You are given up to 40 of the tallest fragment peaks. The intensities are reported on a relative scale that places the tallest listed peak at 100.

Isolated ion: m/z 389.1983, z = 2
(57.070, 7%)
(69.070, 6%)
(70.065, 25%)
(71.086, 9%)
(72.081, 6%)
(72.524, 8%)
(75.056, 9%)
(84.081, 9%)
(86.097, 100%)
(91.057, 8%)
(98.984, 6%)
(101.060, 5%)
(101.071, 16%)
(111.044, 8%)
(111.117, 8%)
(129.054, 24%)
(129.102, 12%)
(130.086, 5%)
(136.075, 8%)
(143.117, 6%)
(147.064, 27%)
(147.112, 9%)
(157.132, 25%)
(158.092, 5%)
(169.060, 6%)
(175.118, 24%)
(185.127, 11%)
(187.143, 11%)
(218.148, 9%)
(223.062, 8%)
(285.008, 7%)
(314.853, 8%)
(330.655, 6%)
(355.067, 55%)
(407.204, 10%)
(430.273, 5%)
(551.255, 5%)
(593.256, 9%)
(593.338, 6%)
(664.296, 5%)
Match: LAADMTR
Probability: 90%
Mods: none
Calculated monoisotopic mass: 776.3851 Da
Precursor error: -3.9 ppm
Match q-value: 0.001
Protein match: Beta-lactamase (NITMOv2_1479, A0A0K2GAC8)
Position in protein: 165-171
Order not fixed by the main ion series: A3-D4, M5-T6
Annotated peaks:
86.097 → immonium L/I
157.132 → a2
158.092 → y1-NH3
175.118 → y1
185.127 → b2
407.204 → y3
664.296 → y6

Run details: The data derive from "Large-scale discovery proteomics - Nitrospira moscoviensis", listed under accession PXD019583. Sample from Nitrospira moscoviensis. The sample: run type: fraction series; strain: M-1; genome: NZ_CP011801.1; material: cells; medium: NOB mineral salts medium with nitrite; setting: membrane bioreactor, steady state; extract: soluble protein fraction, high pH reversed-phase fractionated; fraction: high pH fraction 2. The digest was prepared with trypsin. Spectrometer: Q Exactive.